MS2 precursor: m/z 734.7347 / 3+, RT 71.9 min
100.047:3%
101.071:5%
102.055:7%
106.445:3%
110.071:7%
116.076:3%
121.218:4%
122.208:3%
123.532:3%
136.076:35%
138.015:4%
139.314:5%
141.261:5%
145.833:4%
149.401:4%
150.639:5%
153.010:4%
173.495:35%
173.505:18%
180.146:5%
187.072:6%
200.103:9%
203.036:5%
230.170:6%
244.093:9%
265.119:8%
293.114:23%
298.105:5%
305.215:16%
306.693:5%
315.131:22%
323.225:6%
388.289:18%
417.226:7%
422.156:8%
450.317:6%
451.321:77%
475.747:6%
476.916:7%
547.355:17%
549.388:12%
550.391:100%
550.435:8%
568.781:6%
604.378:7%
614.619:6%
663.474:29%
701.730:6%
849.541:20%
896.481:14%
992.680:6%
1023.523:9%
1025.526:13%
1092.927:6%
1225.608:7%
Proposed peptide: NK[TMTpro]GEYEEAQDAIVK[TMTpro]
How sure: confident, 99%
Modifications: a TMTpro tag on K2 and a TMTpro tag on K14
Chemical formula: C84[13C]14H158N20[15N]4O32
Calculated mass: 2201.1825 Da
Mass error: -0.1 ppm
Protein match: DNA mismatch repair protein Msh2 (Msh2, P43247)
Observed mass: 2201.182 Da
Annotation: 451.321 -> y1 | 550.391 -> y2 | 663.474 -> y3 | 849.541 -> y5 | 547.355 -> b2 | 604.378 -> b3 | 896.481 -> b5 | 1025.526 -> b6 | 1225.608 -> b8 | 568.781 -> b7-18^2 | 187.072 -> GE internal | 200.103 -> AQ internal | 244.093 -> QD internal | 265.119 -> EY-28 internal | 293.114 -> EY internal | 315.131 -> AQD internal | 422.156 -> EYE internal | 101.071 -> immonium Q | 102.055 -> immonium E | 136.076 -> immonium Y | 305.215 -> cleaved tag

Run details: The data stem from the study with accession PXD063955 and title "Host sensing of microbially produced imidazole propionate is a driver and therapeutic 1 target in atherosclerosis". The biological material was derived from Mus musculus. The peptides result from digestion with trypsin. The instrument in this experiment was Orbitrap Fusion; ions were fragmented by HCD.